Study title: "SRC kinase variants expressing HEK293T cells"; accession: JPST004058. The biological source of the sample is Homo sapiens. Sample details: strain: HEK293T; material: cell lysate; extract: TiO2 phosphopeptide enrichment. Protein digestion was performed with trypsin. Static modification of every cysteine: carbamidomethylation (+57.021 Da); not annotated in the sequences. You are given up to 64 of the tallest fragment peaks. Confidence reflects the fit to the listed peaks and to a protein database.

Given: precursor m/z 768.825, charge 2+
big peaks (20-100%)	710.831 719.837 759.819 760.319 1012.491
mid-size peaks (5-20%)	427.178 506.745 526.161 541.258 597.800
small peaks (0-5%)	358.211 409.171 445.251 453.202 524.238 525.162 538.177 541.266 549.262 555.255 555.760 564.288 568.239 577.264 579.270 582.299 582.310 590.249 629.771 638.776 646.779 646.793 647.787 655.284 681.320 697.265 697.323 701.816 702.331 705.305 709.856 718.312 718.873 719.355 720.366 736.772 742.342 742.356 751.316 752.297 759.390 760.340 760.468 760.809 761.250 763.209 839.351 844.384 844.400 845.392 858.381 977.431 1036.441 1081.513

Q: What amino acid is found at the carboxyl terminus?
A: Lysine [K].

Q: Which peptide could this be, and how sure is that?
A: EDLS[+79.9663]PAFDHSPNK
Estimated probability: 99%

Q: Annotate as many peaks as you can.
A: 358.211 y3, 582.299 y5, 844.400 y7, 1012.491 y9, 506.745 y9 2+, 590.249 y10 2+, 646.793 y11 2+, 525.162 b4, 564.288 y5-H2O, 1081.513 y10-H3PO4, 541.258 y10-H3PO4 2+, 597.800 y11-H3PO4 2+, 524.238 b5-H3PO4, 742.342 b7-H3PO4, 646.779 b12-H3PO4 2+, 719.837 p-H3PO4 2+, 759.819 p-H2O 2+, 760.319 p-NH3 2+, 655.284 internal PAFDHS

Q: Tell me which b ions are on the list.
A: b4.